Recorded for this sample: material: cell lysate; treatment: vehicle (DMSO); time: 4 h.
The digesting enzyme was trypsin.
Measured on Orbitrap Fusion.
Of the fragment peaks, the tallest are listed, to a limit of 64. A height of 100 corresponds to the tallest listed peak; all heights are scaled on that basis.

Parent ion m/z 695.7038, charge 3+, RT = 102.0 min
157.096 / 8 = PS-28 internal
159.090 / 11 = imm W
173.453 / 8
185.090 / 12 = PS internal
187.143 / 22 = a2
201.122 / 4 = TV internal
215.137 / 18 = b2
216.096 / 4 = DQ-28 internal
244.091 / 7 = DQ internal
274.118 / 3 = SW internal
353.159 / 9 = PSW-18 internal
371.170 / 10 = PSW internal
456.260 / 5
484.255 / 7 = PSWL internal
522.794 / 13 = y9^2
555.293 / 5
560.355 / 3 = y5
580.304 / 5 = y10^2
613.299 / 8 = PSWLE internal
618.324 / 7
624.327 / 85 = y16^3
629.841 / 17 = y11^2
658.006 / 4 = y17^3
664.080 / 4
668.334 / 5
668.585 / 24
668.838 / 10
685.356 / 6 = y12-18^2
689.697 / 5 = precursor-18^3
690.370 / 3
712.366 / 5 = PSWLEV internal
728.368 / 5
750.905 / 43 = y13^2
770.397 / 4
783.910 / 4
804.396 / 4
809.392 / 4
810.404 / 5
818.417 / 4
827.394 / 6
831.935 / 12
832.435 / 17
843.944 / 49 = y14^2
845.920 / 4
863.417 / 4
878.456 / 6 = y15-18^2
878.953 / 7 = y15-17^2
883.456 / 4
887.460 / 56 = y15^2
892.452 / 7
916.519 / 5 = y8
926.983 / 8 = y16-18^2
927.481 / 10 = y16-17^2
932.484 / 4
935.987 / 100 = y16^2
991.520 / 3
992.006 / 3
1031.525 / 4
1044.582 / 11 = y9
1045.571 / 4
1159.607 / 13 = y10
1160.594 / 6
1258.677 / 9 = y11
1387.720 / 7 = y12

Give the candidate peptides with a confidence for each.
LTPSWLEVDQENLRGTVK
Assignment confidence: high
Alternative assignments: nothing close